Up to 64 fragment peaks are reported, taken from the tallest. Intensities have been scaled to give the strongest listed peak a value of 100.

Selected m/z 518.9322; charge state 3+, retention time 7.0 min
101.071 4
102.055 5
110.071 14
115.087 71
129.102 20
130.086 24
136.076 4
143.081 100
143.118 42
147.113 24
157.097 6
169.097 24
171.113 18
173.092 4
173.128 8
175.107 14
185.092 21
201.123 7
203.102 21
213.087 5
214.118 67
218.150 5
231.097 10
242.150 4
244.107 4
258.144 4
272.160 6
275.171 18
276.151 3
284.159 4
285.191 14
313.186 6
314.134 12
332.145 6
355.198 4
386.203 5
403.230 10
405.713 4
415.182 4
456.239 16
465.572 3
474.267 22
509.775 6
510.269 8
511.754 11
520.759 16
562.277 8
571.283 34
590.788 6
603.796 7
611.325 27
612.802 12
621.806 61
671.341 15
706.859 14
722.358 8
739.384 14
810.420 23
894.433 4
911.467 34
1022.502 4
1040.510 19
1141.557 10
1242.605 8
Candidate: AAAVTTETAQHAQGAK
Assignment confidence: very strong, 99%
Formula: C64H107N21O24
From protein: Ferrochelatase, mitochondrial (FECH, P22830)
Location: 42-57
Species: Homo sapiens
Measured neutral mass: 1553.775 Da
Stretches of unproven order: none
Peak identities: 101.071 Imm-Q | 102.055 Imm-E | 110.071 Imm-H | 115.087 a2 | 129.102 y1-18 | 130.086 y1-17 | 143.081 b2 | 143.118 int(AV-28) | 147.113 y1 | 171.113 int(AV) | 173.092 int(TA) | 175.107 int(TT-28) | 185.092 int(TT-18) | 201.123 y2-17 | 203.102 int(TT) | 213.087 int(TE-18) | 214.118 b3 | 218.150 y2 | 231.097 int(TE) | 242.150 int(AAV) | 258.144 y3-17 | 272.160 int(AVT) | 275.171 y3 | 285.191 a4 | 313.186 b4 | 314.134 int(TTE-18) | 332.145 int(TTE) | 386.203 y4-17 | 403.230 y4 | 405.713 y8^2 | 456.239 y9^2 | 474.267 y5 | 511.754 y10-18^2 | 520.759 y10^2 | 562.277 y11-18^2 | 571.283 y11^2 | 611.325 y6 | 612.802 y12-18^2 | 621.806 y12^2 | 671.341 y13^2 | 706.859 y14^2 | 722.358 y7-17 | 739.384 y7 | 810.420 y8 | 894.433 y9-17 | 911.467 y9 | 1022.502 y10-18 | 1040.510 y10 | 1141.557 y11 | 1242.605 y12

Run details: Species of origin: Homo sapiens. Experimental condition: method: Q Exactive, LC-MS/MS. Precursor fragmentation: HCD.